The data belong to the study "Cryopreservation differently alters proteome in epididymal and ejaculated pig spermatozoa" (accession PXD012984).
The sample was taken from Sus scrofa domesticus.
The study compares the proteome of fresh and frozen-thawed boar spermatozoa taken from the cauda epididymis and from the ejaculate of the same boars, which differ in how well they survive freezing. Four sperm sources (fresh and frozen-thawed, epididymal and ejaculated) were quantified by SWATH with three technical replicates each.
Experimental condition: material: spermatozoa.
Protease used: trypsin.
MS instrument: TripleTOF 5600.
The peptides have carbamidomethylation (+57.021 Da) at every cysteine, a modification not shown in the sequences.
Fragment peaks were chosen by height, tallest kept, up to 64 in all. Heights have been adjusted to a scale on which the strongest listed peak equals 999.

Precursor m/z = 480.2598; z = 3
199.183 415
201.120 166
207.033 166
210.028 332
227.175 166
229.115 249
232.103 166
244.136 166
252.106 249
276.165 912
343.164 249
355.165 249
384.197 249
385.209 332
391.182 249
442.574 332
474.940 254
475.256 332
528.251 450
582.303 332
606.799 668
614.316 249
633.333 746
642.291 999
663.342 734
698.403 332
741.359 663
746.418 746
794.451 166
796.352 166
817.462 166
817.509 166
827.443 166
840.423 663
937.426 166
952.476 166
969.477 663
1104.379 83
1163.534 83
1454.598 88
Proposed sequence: LIDKEVVNHDTR, near certain, 99%
Modifications: none
Mass error: -0.0 ppm
Share of listed intensity explained: 55%
Backbone bonds with an ion: 8 of 11
Residues the ladder does not order: D3-K4, H9-D10, T11-R12
Assignments: 199.183 is a2; 201.120 is int ID-CO; 227.175 is b2; 229.115 is int ID; 252.106 is int NH; 276.165 is y2; 528.251 is y4; 582.303 is b10++; 606.799 is y10++; 642.291 is y5; 663.342 is y11++; 698.403 is b6; 741.359 is y6; 840.423 is y7; 969.477 is y8